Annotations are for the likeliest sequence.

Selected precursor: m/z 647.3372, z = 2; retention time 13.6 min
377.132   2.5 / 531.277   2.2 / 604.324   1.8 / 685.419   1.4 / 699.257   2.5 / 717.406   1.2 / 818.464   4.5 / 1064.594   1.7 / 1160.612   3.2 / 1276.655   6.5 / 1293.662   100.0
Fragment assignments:
b9 2+: 531.277
y5: 604.324
y6: 717.406
y7: 818.464
y9: 1064.594
b10: 1160.612
p: 1293.662
Hits:
#1 NDFVTLKKDVD: 90%
Mods: none | Monoisotopic mass: 1292.6612 Da | Explained intensity: 90% | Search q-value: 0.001 | Organism: Homo sapiens | Measured neutral mass: 1292.660 Da | Cleavage: one end was not made by the enzyme | Order taken from the database: N1-D2, F3-V4, K7-D9

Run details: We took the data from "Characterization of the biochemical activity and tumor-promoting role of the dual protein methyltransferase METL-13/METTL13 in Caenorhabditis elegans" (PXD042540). Derived from Caenorhabditis elegans. The study tests whether the C. elegans METTL13 ortholog METL-13 methylates elongation factor EEF-1A at the N-terminal G2 and at K55, as the human enzyme does. EEF-1A was enriched from wild-type and metl-13(tm6870) mutant worm extracts, and its methylation was measured by LC-MS/MS. Digestion: Glu-C.